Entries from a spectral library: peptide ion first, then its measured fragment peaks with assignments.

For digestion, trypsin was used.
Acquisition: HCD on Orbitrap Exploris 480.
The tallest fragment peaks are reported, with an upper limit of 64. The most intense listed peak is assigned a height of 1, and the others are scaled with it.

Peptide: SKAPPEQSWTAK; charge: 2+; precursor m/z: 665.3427
1287.201 0.02
1159.599 0.03
1158.610 0.04
1114.548 0.34 <y10>
1043.514 1.00 <y9>
1025.506 0.05 <y9-H2O>
1018.442 0.02
1000.526 0.03
999.090 0.02
977.444 0.02
946.461 0.30 <y8>
903.421 0.04
897.406 0.04
887.460 0.06
869.437 0.02
849.419 0.02
826.374 0.02
766.364 0.13
758.415 0.04
720.371 0.04 <y6>
656.798 0.04
656.312 0.09
655.810 0.06
633.806 0.03
607.784 0.03
601.288 0.03
592.307 0.03 <y5>
579.807 0.03
563.251 0.05
557.778 0.05 <y10 2+>
536.279 0.02
522.360 0.03
522.261 0.58 <y9 2+>
473.733 0.03 <y8 2+>
452.212 0.04 <int(PPEQ)>
384.225 0.03 <b4>
335.148 0.10
329.183 0.03
325.187 0.05
311.171 0.04
287.206 0.02
287.170 0.36 <b3>
272.171 0.03
269.160 0.23 <b3-H2O>
269.126 0.03
252.134 0.04
228.134 0.15
219.115 0.03
218.149 0.04 <y2>
216.134 0.44 <b2>
200.139 0.02 <y2-H2O>
199.108 0.06 <b2-NH3>
198.124 0.06 <b2-H2O>
175.119 0.06
171.113 0.04
169.097 0.07 <int(AP)>
155.118 0.10
147.113 0.06 <y1>
143.117 0.05
141.102 0.06 <int(AP-CO)>
130.086 0.03 <y1-NH3>
129.102 0.43 <y1-H2O>
112.087 0.02
110.071 0.04
P(correct): 0.99

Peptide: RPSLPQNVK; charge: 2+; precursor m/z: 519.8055
924.427 0.05
897.391 0.04
892.499 0.09 <b8>
864.501 0.09 <y8-H2O>
855.338 0.10
826.360 0.07
823.379 0.10
793.430 0.19 <b7>
791.347 0.09
762.355 0.04
759.390 0.09
739.325 0.08
722.859 0.05
709.339 0.06
708.311 0.22
679.388 0.13 <b6>
675.329 0.06
674.332 0.04
651.279 0.04
644.308 0.09
627.228 0.04
608.291 0.05
607.287 0.04
585.336 0.05 <y5>
579.295 0.07
561.755 0.06
556.191 0.06
515.295 0.04
511.296 0.05 <precursor-NH3 2+>
508.255 0.06
454.276 0.10 <b4>
428.176 0.06
415.036 0.33
397.219 0.05 <b7 2+>
396.180 0.05
361.220 0.06
359.028 0.14
352.162 0.05
344.976 0.19
299.061 1.00
281.051 0.31
246.181 0.06 <y2>
244.165 0.11
239.094 0.12
226.155 0.07
223.061 0.08
221.084 0.06
216.098 0.06
215.139 0.07
210.026 0.05
187.145 0.10
185.129 0.08
175.119 0.10
167.055 0.29
157.133 0.16
157.109 0.04
149.045 0.25
147.113 0.22 <y1>
136.076 0.04
133.044 0.04
130.087 0.06 <y1-NH3>
129.102 0.22 <y1-H2O>
115.050 0.04
110.072 0.07
P(correct): 0.99

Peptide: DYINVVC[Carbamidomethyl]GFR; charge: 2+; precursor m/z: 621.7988
1138.544 0.04
1069.558 0.10
975.506 0.06
964.500 0.31 <y8>
958.543 0.04
947.477 0.05 <y8-NH3>
940.509 0.10
939.513 0.04
862.468 0.55
851.418 1.00 <y7>
839.537 0.06
834.393 0.08 <y7-NH3>
793.453 0.07
792.446 0.07
791.442 0.05
768.500 0.05
765.409 0.05
737.375 0.33 <y6>
722.411 0.05
721.407 0.05
694.375 0.07
638.307 0.64 <y5>
625.810 0.05
616.803 0.06
616.296 0.04
606.377 0.06
605.284 0.07
595.310 0.05
539.238 0.31 <y4>
506.221 0.09 <b4>
482.221 0.08
431.738 0.08
392.181 0.11 <b3>
381.248 0.05
380.226 0.08
379.210 0.08 <y3>
360.226 0.05
327.202 0.05 <int(INV)>
279.097 0.56 <b2>
268.163 0.05
267.145 0.31
251.102 0.80 <a2>
228.134 0.15 <int(IN)>
227.175 0.04
218.150 0.04
201.123 0.05
199.181 0.06
186.124 0.05
185.165 0.05
185.129 0.07
175.119 0.14 <y1>
173.092 0.15
169.097 0.05
157.134 0.05
147.112 0.12
145.097 0.12
143.118 0.05
136.076 0.26 <imm. Y>
130.087 0.05
129.102 0.21
120.081 0.14 <imm. F>
115.087 0.04
102.055 0.09
101.071 0.10
P(correct): 0.99